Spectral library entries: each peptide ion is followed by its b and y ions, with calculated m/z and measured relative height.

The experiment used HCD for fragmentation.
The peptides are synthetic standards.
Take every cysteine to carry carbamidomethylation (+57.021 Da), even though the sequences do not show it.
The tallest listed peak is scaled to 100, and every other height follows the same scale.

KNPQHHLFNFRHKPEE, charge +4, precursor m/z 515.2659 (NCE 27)
(148.060 68) [y(1)], (243.145 5) [b(2)],
(303.161 10) [b(5)++], (371.691 13) [b(6)++],
(374.156 20) [y(3)], (428.233 6) [b(7)++],
(485.249 52) [y(11)+++], (502.251 8) [y(4)],
(562.303 17) [b(13)+++], (602.299 18) [y(9)++],
(605.315 35) [b(5)], (605.973 100) [y(14)+++],
(632.323 16) [b(10)++], (637.668 13) [b(15)+++],
(643.987 55) [y(15)+++], (658.841 33) [y(10)++],
(727.370 13) [y(11)++]

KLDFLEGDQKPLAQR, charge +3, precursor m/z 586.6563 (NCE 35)
(175.119 13) [y(1)], (242.186 3) [b(2)],
(292.679 13) [y(5)++], (303.178 3) [y(2)],
(356.727 3) [y(6)++], (357.213 5) [b(3)],
(373.708 1) [b(6)++], (374.215 11) [y(3)],
(420.756 2) [y(7)++], (478.270 1) [y(8)++],
(487.299 8) [y(4)], (504.282 3) [b(4)],
(506.780 4) [y(9)++], (571.302 4) [y(10)++],
(584.352 100) [y(5)], (617.366 4) [b(5)],
(627.844 4) [y(11)++], (636.335 1) [b(11)++],
(692.877 1) [b(12)++], (701.378 4) [y(12)++],
(712.446 6) [y(6)], (728.396 1) [b(13)++],
(746.408 3) [b(6)], (758.891 9) [y(13)++],
(803.430 1) [b(7)], (815.433 5) [y(14)++],
(840.505 3) [y(7)], (918.457 6) [b(8)],
(955.532 1) [y(8)], (1012.553 6) [y(9)],
(1046.515 2) [b(9)], (1141.596 3) [y(10)],
(1174.610 1) [b(10)]

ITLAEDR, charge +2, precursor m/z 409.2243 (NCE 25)
(175.119 9) [y(1)], (215.139 39) [b(2)],
(245.616 1) [y(4)++], (290.146 11) [y(2)],
(302.158 7) [y(5)++], (328.223 1) [b(3)],
(352.682 3) [y(6)++], (399.260 1) [b(4)],
(419.188 12) [y(3)], (490.226 45) [y(4)],
(603.310 100) [y(5)], (704.357 51) [y(6)]

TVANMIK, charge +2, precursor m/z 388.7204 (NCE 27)
(147.113 6) [y(1)], (201.123 20) [b(2)],
(260.197 8) [y(2)], (272.160 1) [b(3)],
(338.197 2) [y(6)++], (386.203 1) [b(4)],
(391.237 6) [y(3)], (505.280 6) [y(4)],
(517.244 1) [b(5)], (576.317 100) [y(5)],
(675.386 10) [y(6)]

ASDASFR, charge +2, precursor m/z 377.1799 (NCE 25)
(159.076 26) [b(2)], (175.119 8) [y(1)],
(240.632 1) [y(4)++], (274.103 10) [b(3)],
(298.145 1) [y(5)++], (322.187 7) [y(2)],
(341.661 5) [y(6)++], (409.219 28) [y(3)],
(480.257 49) [y(4)], (595.283 100) [y(5)],
(682.315 39) [y(6)]

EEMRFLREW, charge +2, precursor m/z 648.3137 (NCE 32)
(205.097 38) [y(1)], (259.092 13) [b(2)],
(453.751 8) [y(6)++], (481.747 26) [b(7)++],
(490.241 6) [y(3)], (519.271 100) [y(7)++],
(546.269 28) [b(8)++], (583.792 26) [y(8)++],
(603.325 7) [y(4)], (750.393 27) [y(5)],
(806.387 6) [b(6)]

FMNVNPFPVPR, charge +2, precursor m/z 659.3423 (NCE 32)
(175.119 19) [y(1)], (272.172 17) [y(2)],
(279.116 16) [b(2)], (356.711 3) [y(6)++],
(371.240 2) [y(3)], (393.159 34) [b(3)],
(413.732 2) [y(7)++], (468.293 22) [y(4)],
(492.228 4) [b(4)], (606.270 4) [b(5)],
(615.361 9) [y(5)], (712.414 100) [y(6)],
(826.457 50) [y(7)], (925.525 14) [y(8)],
(1039.568 23) [y(9)], (1170.609 3) [y(10)]